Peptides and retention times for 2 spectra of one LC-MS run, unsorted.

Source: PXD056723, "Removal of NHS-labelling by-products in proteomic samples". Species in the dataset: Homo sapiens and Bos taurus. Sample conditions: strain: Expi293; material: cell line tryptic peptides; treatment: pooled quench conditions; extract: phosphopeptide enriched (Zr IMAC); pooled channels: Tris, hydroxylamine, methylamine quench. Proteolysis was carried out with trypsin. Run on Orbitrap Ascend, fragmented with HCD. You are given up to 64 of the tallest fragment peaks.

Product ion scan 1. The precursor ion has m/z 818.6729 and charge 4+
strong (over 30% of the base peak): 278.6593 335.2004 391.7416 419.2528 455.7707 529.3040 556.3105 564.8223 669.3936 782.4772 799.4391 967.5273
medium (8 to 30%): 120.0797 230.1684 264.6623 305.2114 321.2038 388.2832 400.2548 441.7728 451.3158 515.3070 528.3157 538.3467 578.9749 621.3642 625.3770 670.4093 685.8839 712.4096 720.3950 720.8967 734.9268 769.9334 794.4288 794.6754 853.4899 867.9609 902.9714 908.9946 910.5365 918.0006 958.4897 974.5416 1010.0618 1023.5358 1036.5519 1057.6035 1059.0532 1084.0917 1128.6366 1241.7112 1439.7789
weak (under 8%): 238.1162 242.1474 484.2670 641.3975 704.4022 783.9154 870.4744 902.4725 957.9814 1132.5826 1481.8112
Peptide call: (tmtpro)-NHLLQFALES(ph)PAK(tmtpro)S(ph)PASSSSK(tmtpro)
Confidence: 99%
Explained peaks: 120.0797 [F immonium] | 242.1474 [int(LQ)] | 278.6593 [b2++] | 305.2114 [tag ion] | 335.2004 [b3++] | 391.7416 [b4++] | 419.2528 [b1] | 451.3158 [y1] | 455.7707 [b5++] | 484.2670 [y7++] | 528.3157 [a2] | 529.3040 [b6++] | 538.3467 [y2] | 556.3105 [b2] | 564.8223 [b7++] | 578.9749 [y11+++] | 621.3642 [b8++] | 625.3770 [y3] | 641.3975 [a3] | 669.3936 [b3] | 685.8839 [b9++] | 712.4096 [y4] | 720.3950 [b10-H3PO4++] | 720.8967 [b10-H3PO4++ iso1] | 734.9268 [y9-H3PO4++] | 782.4772 [b4] | 783.9154 [y9++] | 799.4391 [y5] | 867.9609 [y11++] | 870.4744 [y6] | 902.4725 [y12-H3PO4++] | 902.9714 [y12-H3PO4++ iso1] | 910.5365 [b5] | 967.5273 [y7] | 1023.5358 [y14-H3PO4++] | 1036.5519 [y8-H3PO4] | 1057.6035 [b6] | 1059.0532 [y15-H3PO4++] | 1128.6366 [b7] | 1132.5826 [y16-H3PO4++] | 1241.7112 [b8] | 1439.7789 [b10-H3PO4]
RT (min): 102.6

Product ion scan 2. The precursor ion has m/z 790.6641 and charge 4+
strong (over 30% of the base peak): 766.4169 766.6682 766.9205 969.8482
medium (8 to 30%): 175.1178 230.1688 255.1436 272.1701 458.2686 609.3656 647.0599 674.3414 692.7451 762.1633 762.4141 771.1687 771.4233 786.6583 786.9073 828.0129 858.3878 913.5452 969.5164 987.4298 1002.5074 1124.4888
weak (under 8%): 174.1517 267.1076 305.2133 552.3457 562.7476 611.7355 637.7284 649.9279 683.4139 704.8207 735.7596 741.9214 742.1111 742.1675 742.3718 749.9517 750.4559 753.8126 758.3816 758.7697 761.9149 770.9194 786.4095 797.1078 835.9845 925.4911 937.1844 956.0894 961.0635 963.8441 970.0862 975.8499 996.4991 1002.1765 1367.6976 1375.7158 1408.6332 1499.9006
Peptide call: (tmtpro)-K(tmtpro)K(tmtpro)EIQNGNLHES(ph)DSESVPR
Confidence: 99%
Explained peaks: 175.1178 [y1] | 255.1436 [y2-NH3] | 272.1701 [y2] | 305.2133 [tag ion] | 458.2686 [y4] | 562.7476 [y10-H3PO4++] | 611.7355 [y10++] | 649.9279 [b3++] | 674.3414 [y6] | 704.8207 [y13-H3PO4++] | 753.8126 [y13++] | 786.4095 [precursor-NH3++++] | 786.6583 [precursor-NH3++++ iso1] | 786.9073 [precursor-NH3++++ iso2] | 858.3878 [y8-H3PO4] | 987.4298 [y9-H3PO4] | 1124.4888 [y10-H3PO4] | 1408.6332 [y13-H3PO4]
RT (min): 40.7